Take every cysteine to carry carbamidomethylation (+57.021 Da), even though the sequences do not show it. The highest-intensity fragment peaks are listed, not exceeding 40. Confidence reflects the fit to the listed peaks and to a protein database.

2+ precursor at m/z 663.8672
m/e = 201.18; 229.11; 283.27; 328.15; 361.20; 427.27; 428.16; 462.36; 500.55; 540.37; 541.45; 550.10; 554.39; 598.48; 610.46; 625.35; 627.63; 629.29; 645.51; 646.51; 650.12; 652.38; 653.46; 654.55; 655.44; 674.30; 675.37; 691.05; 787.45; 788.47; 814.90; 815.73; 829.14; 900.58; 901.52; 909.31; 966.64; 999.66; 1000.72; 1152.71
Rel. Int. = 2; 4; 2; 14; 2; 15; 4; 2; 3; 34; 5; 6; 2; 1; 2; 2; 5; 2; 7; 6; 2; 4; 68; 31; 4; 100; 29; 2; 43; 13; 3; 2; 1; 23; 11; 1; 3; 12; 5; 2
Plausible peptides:
1. N[Deamidated]IVVLLPDTGER 0.99
Modifications: deamidation on N1; Calculated monoisotopic mass: 1325.7191 Da; Intensity explained: 90%; Bond coverage: 8 of 11; Precursor neutral mass: 1325.720 Da; Order taken from the database: N1-I2, P7-D8, G10-E11
Assignments: a2 = 201.18, b2 = 229.11, b3 = 328.15, y3 = 361.20, b4 = 427.27, b4 13C = 428.16, y4 = 462.36, y9++ = 500.55, b5 = 540.37, b5 13C = 541.45, y10++ = 550.10, b6 = 653.46, b6 13C = 654.55, y6 = 674.30, y6 13C = 675.37, y7 = 787.45, y7 13C = 788.47, y8 = 900.58, y8 13C = 901.52, b9 = 966.64, y9 = 999.66, y9 13C = 1000.72, b11 = 1152.71

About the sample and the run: Derived from Eubacterium limosum. Conditions of this sample: strain: ATCC 8486; genome: CP019962.1; material: cells; treatment: gamma-butyrobetaine as growth substrate; dose: 50 mM; medium: defined anaerobic low salt medium. Proteolytic enzyme: trypsin. Measured on Orbitrap Fusion. Expect fragment mass errors of up to 0.5 m/z.